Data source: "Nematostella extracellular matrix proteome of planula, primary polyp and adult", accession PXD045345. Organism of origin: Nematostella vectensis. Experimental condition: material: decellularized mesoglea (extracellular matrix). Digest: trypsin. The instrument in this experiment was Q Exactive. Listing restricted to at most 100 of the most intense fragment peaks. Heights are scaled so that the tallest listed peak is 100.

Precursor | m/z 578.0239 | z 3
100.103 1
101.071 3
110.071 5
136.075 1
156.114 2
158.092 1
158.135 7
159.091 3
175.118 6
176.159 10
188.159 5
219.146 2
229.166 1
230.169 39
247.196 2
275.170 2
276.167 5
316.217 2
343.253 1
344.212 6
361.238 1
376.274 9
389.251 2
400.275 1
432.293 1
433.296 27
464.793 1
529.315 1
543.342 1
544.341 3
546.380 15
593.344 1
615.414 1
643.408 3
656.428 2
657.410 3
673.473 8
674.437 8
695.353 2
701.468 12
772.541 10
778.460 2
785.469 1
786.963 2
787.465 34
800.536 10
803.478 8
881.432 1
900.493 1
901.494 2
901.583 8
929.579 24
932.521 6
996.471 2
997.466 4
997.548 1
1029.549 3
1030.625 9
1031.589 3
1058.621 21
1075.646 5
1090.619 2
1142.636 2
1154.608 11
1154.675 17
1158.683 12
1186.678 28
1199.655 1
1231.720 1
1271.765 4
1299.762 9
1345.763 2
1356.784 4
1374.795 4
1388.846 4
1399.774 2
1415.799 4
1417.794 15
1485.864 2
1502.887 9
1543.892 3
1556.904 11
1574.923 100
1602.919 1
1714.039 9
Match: (+229.16)-NK(+229.16)VEEQLGK(+229.16)
Match probability: 0.99
Alternative assignments: none found
Mods: a TMT 6/10/11-plex tag on the N-terminus, a TMT 6/10/11-plex tag on K2 and a TMT 6/10/11-plex tag on K9; Backbone bonds with an ion: 8 of 8; Taxon: Nematostella vectensis; Residues whose order the peaks leave open: none
Assigned peaks:
m/z 230.169: cleaved tag
m/z 1186.678: b6
m/z 433.296: y2
m/z 929.579: b4
m/z 1058.621: b5
m/z 546.380: y3
m/z 701.468: b2
m/z 1158.683: a6
m/z 800.536: b3
m/z 772.541: a3
m/z 1030.625: a5
m/z 376.274: y1
m/z 1299.762: b7
m/z 803.478: y5
m/z 673.473: a2
m/z 901.583: a4
m/z 674.437: y4
m/z 932.521: y6
m/z 344.212: b1
m/z 1388.846: y8
m/z 1356.784: b8
m/z 1271.765: a7
m/z 1031.589: y7
m/z 657.410: y4-17
m/z 101.071: Imm-Q
m/z 656.428: y4-18
m/z 316.217: a1
m/z 785.469: y5-18